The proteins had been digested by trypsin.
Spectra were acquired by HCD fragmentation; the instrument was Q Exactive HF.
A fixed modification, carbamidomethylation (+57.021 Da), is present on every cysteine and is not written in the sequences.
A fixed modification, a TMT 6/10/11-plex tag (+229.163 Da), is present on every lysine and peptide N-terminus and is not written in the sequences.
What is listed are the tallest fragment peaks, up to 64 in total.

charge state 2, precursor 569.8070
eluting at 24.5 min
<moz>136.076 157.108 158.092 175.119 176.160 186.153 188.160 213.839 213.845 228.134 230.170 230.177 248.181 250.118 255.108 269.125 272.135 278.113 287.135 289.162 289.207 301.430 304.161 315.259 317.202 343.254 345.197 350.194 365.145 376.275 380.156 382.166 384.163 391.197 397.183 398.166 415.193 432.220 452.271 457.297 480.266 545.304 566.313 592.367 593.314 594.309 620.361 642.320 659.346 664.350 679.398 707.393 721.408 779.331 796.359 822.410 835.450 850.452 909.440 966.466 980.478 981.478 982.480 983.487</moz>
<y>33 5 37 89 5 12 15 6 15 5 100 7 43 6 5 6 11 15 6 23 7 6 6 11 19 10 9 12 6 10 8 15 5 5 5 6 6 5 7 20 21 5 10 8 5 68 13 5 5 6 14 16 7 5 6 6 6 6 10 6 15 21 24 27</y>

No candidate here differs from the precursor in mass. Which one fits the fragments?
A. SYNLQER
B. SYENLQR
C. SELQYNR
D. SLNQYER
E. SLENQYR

SYNLQER, option A. b and y ions matched: 11 for A, 5 for B, 5 for C, 5 for D and 3 for E.

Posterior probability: 99%
Annotated peaks:
175.119 → y1
304.161 → y2
432.220 → y3
545.304 → y4
659.346 → y5
822.410 → y6
317.202 → b1
480.266 → b2
594.309 → b3
707.393 → b4
835.450 → b5
157.108 → y1-H2O
158.092 → y1-NH3
287.135 → y2-NH3
415.193 → y3-NH3
642.320 → y5-NH3
289.207 → a1
452.271 → a2
566.313 → a3
679.398 → a4
391.197 → internal YNL
136.076 → immonium Y
230.170 → whole tag